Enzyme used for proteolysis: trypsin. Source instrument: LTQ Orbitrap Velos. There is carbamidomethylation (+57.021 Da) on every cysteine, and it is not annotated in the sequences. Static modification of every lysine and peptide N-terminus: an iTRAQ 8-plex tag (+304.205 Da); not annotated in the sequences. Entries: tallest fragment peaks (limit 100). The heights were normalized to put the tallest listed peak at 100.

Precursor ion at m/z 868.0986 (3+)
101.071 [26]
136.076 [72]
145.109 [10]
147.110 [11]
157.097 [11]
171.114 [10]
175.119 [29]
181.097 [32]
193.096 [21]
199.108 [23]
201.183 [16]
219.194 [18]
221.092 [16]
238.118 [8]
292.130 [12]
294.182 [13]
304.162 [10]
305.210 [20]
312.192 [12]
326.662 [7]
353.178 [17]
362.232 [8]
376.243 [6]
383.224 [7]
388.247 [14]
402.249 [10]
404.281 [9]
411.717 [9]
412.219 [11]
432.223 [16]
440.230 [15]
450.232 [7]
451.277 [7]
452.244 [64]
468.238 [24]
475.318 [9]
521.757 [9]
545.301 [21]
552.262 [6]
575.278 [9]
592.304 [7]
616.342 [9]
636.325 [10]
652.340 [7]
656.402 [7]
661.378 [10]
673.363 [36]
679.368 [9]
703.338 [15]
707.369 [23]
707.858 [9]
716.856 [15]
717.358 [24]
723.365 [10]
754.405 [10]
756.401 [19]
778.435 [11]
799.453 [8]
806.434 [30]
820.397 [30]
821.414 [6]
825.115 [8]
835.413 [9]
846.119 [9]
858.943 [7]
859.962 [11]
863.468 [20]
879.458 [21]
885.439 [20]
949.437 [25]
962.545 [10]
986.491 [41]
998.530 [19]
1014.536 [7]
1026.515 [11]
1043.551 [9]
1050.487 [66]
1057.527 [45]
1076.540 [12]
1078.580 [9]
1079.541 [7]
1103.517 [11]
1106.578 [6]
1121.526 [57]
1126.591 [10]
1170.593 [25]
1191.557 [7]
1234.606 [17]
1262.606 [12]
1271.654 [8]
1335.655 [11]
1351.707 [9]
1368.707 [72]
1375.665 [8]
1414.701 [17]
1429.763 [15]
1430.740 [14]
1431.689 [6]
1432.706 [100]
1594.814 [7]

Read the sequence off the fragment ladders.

With a charge of 3+, the precursor at m/z 868.0986 amounts to 2601.274 Da as a neutral molecule.

Start at 19.018 (water plus a proton) and follow the y series from the C-terminus:
y1 175.119: +156.101 = R
y2 304.162: +129.043 = E
y3 432.223: +128.061 = Q
y4 545.301: +113.078 = L/I
y5 616.342: +71.041 = A
y6 673.363: +57.021 = G
y7 820.397: +147.034 = M(+15.99)
y8 949.437: +129.040 = E
y9 1050.487: +101.050 = T
y10 1121.526: +71.039 = A
y11 1234.606: +113.080 = L/I
y12 1335.655: +101.049 = T
y13 1432.706: +97.051 = P
From: last y ion; to: whole peptide (MH+); difference: 1169.58 = a gap (residues unknown)

b ladder as read from the N-terminus, with a proton (1.007) as the base:
b1 468.238: +467.231 = M(+31.99) with the terminal +304.21
b3 652.340: +184.102 = possibly A + L/I, or P + S (order not shown)
b4 723.365: +71.025 = A
b ion 879.458: +156.093 = possibly R, or G + V (order not shown)
b ion 1170.593: +291.135 = possibly Q + Y (order not shown)

These singly charged ions give only part of the sequence: M[Dioxidation][gap 184.102]A[gap 156.093][gap 291.135]PTLATEM[Oxidation]GALQER. Any L could be I.

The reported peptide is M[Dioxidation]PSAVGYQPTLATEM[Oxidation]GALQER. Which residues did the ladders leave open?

184.102: PS, 184.085 by calculation
156.093: VG, 156.090 by calculation
291.135: YQ, 291.122 by calculation
Whole peptide: calculated 2601.272 Da, measured 2601.274.

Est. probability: 90%
Peak assignments:
175.119: y1
304.162: y2
432.223: y3
545.301: y4
616.342: y5
673.363: y6
820.397: y7
949.437: y8
1050.487: y9
1121.526: y10
1234.606: y11
1335.655: y12
1432.706: y13
716.856: y13^2+
468.238: b1
652.340: b3
723.365: b4
879.458: b6
1170.593: b8
756.401: y7-64
885.439: y8-64
986.491: y9-64
1057.527: y10-64
1103.517: y10-18
552.262: y10-18^2+
1271.654: y12-64
1368.707: y13-64
1414.701: y13-18
707.858: y13-18^2+
294.182: internal-PTL-18
312.192: internal-PTL
412.219: internal-PSAVG
101.071: imm Q
136.076: imm Y
305.210: cleaved tag
717.358: y13^2+ iso1